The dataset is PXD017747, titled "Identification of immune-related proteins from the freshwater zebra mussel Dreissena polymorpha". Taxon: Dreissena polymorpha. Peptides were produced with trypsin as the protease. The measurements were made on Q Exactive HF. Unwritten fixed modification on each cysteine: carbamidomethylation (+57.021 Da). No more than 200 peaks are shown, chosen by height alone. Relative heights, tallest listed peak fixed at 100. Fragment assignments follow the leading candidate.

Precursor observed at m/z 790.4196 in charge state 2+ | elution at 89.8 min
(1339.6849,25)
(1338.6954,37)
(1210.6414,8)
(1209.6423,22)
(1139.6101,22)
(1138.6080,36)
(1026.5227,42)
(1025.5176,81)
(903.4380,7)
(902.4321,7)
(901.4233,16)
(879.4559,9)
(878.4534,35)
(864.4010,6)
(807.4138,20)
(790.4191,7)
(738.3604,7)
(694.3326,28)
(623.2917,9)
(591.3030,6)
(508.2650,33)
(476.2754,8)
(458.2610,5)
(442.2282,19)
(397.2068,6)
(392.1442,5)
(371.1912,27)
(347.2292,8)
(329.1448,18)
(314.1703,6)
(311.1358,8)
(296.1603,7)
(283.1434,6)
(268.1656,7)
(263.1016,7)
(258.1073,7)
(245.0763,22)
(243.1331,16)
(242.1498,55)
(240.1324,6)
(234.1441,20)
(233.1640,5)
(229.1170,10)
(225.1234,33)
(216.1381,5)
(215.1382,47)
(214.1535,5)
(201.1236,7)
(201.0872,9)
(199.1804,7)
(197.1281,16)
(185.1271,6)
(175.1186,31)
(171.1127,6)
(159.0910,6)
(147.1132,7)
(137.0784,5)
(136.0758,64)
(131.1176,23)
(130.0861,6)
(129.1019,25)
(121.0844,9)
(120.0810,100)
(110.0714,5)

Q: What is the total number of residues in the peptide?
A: 13 amino acid residues.

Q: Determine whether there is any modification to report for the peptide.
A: No, there is none to report.

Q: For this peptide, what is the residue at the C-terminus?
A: Arginine, written R.

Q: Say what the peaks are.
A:
120.0810: Imm-F
121.0844: Imm-F M+1
159.0910: Imm-W
175.1186: y1
185.1271: internal-AI
201.0872: internal-EA
214.1535: a2
225.1234: b2-NH3
242.1498: b2
258.1073: internal-QE
263.1016: internal-DF
296.1603: internal-EAI-H2O
311.1358: internal-QEA-H2O
314.1703: internal-EAI
329.1448: internal-QEA
371.1912: b3
442.2282: b4
508.2650: y3
623.2917: y4
694.3326: y5
790.4191: prec^2
807.4138: y6
878.4534: y7
879.4559: y7 M+1
1025.5176: y8
1026.5227: y8 M+1
1138.6080: y9
1139.6101: y9 M+1
1209.6423: y10
1210.6414: y10 M+1
1338.6954: y11

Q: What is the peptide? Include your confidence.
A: LQEAIFAIADFWR, 0.99

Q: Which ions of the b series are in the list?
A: b2, b3 and b4.

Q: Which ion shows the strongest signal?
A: The ion at m/z 120.0810 is Imm-F, corresponding to the immonium ion of phenylalanine.